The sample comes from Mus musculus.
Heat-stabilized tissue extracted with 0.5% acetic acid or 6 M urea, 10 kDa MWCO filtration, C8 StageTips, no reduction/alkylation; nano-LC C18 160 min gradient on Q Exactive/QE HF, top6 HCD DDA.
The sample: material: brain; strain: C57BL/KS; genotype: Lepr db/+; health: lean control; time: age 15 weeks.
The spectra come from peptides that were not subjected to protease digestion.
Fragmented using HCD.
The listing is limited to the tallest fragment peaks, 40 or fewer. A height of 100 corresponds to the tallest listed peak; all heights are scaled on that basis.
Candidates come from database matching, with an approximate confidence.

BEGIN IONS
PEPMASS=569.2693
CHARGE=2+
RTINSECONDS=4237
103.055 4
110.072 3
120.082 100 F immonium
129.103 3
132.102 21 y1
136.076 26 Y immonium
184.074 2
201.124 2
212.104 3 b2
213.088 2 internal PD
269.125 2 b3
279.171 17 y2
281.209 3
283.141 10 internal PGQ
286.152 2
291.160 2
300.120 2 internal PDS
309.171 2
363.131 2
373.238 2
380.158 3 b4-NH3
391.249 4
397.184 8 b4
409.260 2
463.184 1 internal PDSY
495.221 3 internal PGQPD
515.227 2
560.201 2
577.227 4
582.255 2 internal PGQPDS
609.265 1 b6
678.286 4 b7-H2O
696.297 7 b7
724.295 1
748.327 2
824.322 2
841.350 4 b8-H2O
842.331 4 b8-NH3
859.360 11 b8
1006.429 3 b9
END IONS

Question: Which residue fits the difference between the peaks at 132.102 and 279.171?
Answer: A gap of 147.069 fits phenylalanine (F), residue mass 147.068.

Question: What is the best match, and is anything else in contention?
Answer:
- NPGQPDSYFL, very high

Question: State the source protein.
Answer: Brevican core protein (Bcan, Q61361), residues 746 to 755.

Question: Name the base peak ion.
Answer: The ion at m/z 120.082 is F immonium, corresponding to the immonium ion of phenylalanine.

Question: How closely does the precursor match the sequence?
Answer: By calculation the m/z is 569.2642, which means an error of +9.0 ppm.